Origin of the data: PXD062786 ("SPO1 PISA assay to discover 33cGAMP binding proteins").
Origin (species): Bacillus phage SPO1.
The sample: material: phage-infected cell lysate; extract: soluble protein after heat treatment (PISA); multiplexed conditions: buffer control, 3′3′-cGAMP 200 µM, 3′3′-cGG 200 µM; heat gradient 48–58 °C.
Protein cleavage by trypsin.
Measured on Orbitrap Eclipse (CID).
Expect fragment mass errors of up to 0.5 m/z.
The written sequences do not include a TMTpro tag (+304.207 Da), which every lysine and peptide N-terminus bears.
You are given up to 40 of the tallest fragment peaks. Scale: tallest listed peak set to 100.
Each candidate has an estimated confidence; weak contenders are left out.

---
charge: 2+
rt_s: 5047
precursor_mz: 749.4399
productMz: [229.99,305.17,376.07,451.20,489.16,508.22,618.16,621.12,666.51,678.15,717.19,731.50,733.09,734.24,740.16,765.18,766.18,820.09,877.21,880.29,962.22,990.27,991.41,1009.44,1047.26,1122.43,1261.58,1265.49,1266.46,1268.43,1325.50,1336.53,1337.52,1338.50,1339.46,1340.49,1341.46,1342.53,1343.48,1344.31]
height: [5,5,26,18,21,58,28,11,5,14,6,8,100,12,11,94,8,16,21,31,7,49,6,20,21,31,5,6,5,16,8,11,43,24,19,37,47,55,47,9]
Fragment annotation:
451.20: y1 +K
508.22: y2 +G
621.12: y3 +I
678.15: y4 +G
765.18: y5 +S
880.29: y6 +D
1009.44: y7 +E
1122.43: y8 +L
376.07: b1 +A
489.16: b2 +L
618.16: b3 +E
733.09: b4 +D
820.09: b5 +S
877.21: b6 +G
990.27: b7 +I
1047.26: b8 +G
962.22: a7
740.16: precursor-H2O++
734.24: b4 iso1
766.18: y5 iso1
Hits:
1) ALEDSGIGK, probability 99%
Molecular formula: C53[13C]14H114N12[15N]4O21 | Explained intensity: 62% | Bond coverage: 8 of 8 | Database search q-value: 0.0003 | Residues whose order the peaks leave open: none